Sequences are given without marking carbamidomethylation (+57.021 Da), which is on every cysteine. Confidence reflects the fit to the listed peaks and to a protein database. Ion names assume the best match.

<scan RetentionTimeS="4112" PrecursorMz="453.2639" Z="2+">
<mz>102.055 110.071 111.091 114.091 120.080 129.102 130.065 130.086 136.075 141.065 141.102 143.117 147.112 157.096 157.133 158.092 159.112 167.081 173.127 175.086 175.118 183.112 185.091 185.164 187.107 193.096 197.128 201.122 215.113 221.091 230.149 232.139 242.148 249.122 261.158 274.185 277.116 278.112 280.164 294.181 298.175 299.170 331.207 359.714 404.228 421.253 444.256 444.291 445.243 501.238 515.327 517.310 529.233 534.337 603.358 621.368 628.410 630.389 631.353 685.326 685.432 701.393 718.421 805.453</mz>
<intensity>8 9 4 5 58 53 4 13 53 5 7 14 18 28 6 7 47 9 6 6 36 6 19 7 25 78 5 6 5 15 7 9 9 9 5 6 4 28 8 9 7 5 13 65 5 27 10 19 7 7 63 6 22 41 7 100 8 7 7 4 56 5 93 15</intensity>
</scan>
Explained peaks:
175.118 → y1 +R
232.139 → y2 +G
331.207 → y3 +V
444.291 → y4 +I
515.327 → y5 +A
628.410 → y6 +L
685.432 → y7 +G
221.091 → b2 +GY
278.112 → b3 +G
158.092 → y1-NH3
215.113 → y2-NH3
193.096 → a2
444.256 → precursor-H2O 2+
242.148 → int GLA
136.075 → imm(Y)
Top candidate: GYGLAIVGR - firm
Mods: none | Calculated monoisotopic mass: 904.5131 Da | Intensity explained: 33% | Bond coverage: 7 of 8 | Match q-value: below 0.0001 | Residues the ladder does not order: G1-Y2

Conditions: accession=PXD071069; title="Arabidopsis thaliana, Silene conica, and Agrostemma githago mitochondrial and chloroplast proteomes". Recorded for this sample: organism: Arabidopsis thaliana; strain: Col-0; material: purified chloroplasts from rosette leaves; time: about 9 weeks after sowing; medium: potting mix, short day (10 h light); extract: PreOmics iST lysis, S-trap tryptic digest. Protease for the digest: trypsin. The spectra come from Q Exactive HF, and fragmentation was by HCD.